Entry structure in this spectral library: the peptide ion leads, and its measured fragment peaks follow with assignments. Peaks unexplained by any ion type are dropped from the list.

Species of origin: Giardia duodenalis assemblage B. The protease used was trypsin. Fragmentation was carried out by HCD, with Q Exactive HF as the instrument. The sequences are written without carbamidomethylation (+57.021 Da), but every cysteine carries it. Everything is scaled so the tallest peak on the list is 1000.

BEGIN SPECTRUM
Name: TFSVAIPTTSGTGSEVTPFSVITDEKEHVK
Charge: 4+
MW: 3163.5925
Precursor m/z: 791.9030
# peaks
221.128 1000 (a2)
249.123 401 (b2)
258.145 397 (internal EK)
314.149 90 (internal PFS-H2O)
318.145 239 (b3-H2O)
332.160 99 (internal PFS)
336.155 119 (b3)
371.229 95 (internal SVAI)
383.241 102 (y3)
417.209 121 (b4-H2O)
488.248 283 (b5-H2O)
506.262 160 (b5)
601.333 234 (b6-H2O)
619.344 124 (b6)
764.904 337 (y13++)
769.410 95 (y6)
815.432 223 (y14++)
864.970 173 (y15++)
884.451 128 (y7)
985.494 366 (y8)
1001.513 144 (y18++)
1098.579 317 (y9)
1197.642 103 (y10)
1284.671 152 (y11)
1528.803 368 (y13)
1629.836 100 (y14)
END SPECTRUM
P(correct): 99%

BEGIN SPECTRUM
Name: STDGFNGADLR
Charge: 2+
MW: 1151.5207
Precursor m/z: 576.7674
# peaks
86.097 1000 (immonium L/I)
120.081 338 (immonium F)
161.092 327 (a2)
171.076 242 (b2-H2O)
175.119 440 (y1)
189.087 244 (b2)
288.203 732 (y2)
531.289 264 (y5)
645.331 434 (y6)
792.405 131 (y7)
849.425 292 (y8)
964.444 267 (y9)
END SPECTRUM
P(correct): 99%

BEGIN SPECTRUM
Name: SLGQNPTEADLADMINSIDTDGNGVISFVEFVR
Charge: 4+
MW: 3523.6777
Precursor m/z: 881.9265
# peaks
274.187 67 (y2)
297.156 79 (internal INS-H2O)
315.167 84 (internal INS)
386.204 83 (b4)
415.185 45 (internal DLAD)
421.255 168 (y3)
483.219 56 (b5-NH3)
500.247 202 (b5)
514.214 117 (internal PTEAD)
550.298 263 (y4)
649.366 302 (y5)
796.436 350 (y6)
809.378 48 (b8-H2O)
827.393 118 (b8)
898.434 74 (b9)
996.552 1000 (y8)
1013.454 225 (b10)
1095.630 70 (y9)
1126.536 65 (b11)
1152.637 132 (y10)
1312.598 303 (b13)
1323.718 74 (y12)
1426.608 46 (b14-NH3)
1438.715 49 (y13)
1443.632 95 (b14)
1654.804 63 (y15)
END SPECTRUM
P(correct): 99%